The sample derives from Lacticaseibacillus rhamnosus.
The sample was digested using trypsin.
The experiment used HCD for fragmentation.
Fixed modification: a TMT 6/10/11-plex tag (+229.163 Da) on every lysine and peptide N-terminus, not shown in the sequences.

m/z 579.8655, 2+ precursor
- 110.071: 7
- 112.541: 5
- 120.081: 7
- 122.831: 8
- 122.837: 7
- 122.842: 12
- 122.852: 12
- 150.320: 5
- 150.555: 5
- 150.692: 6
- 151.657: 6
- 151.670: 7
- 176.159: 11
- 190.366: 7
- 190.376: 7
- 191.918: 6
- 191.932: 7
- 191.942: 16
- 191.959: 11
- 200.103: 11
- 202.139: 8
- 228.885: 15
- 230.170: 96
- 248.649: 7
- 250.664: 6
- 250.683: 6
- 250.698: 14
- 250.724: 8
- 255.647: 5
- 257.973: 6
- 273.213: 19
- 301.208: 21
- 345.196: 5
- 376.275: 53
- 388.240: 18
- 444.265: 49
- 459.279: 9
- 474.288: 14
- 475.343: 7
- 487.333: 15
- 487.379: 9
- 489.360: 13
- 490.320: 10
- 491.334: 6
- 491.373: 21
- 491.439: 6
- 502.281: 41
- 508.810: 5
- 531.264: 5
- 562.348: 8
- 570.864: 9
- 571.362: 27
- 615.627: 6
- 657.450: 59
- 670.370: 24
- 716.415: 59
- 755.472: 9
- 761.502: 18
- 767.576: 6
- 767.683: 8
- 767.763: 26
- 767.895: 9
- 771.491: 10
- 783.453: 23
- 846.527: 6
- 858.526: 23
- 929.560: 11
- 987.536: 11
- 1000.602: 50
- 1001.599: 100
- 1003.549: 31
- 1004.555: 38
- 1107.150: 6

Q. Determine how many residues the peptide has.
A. Length: 7 residues.

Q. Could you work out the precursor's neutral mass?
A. Evaluating 2 × (m/z − 1.00728) gives 1157.716 Da.

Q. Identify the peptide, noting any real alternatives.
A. ASNPAIK
How sure: very high

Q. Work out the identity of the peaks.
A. 376.275: y1, 489.360: y2, 657.450: y4, 771.491: y5, 858.526: y6, 301.208: b1, 388.240: b2, 502.281: b3, 670.370: b5, 783.453: b6, 273.213: a1, 474.288: a3, 570.864: parent-H2O++, 230.170: intact tag

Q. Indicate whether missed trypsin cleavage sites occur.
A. None were missed.

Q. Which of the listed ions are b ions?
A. b1, b2, b3, b5 and b6.

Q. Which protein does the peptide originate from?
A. HIT family protein (CYJ91_00570, A0AAP8LWI4), residues 74 to 80 (not unique: other genes encoding it, 3).

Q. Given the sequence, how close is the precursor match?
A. The theoretical value, m/z 579.8660, yields a relative error of -0.8 ppm.